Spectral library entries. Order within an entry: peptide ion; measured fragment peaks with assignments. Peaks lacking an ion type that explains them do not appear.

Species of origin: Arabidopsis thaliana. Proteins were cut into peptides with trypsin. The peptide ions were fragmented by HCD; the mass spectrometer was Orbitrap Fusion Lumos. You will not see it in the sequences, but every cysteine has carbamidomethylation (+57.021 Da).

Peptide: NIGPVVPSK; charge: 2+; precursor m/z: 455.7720
129.102 | 21.9 (y1-18)
130.086 | 9.4 (y1-17)
147.113 | 19.8 (y1)
200.140 | 100.0 (a2)
211.108 | 4.5 (b2-17)
228.134 | 27.0 (b2)
234.145 | 6.6 (y2)
254.151 | 13.0 (internal GPV)
313.187 | 4.8 (y3-18)
313.698 | 8.2 (y6^2)
331.198 | 73.4 (y3)
353.218 | 7.4 (internal GPVV)
430.267 | 10.0 (y4)
626.388 | 9.9 (y6)
683.409 | 50.4 (y7)
Posterior probability: 0.99

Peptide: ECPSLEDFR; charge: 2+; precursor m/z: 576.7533
120.081 | 35.3 (imm(F))
175.119 | 11.0 (y1)
262.086 | 7.1 (a2)
272.070 | 13.5 (b2-18)
290.081 | 17.2 (b2)
322.188 | 38.4 (y2)
432.217 | 28.6 (y7^2)
437.215 | 6.5 (y3)
542.248 | 8.1 (internal PSLED)
566.257 | 11.3 (y4)
679.342 | 15.5 (y5)
766.370 | 25.4 (y6)
863.428 | 100.0 (y7)
Posterior probability: 0.99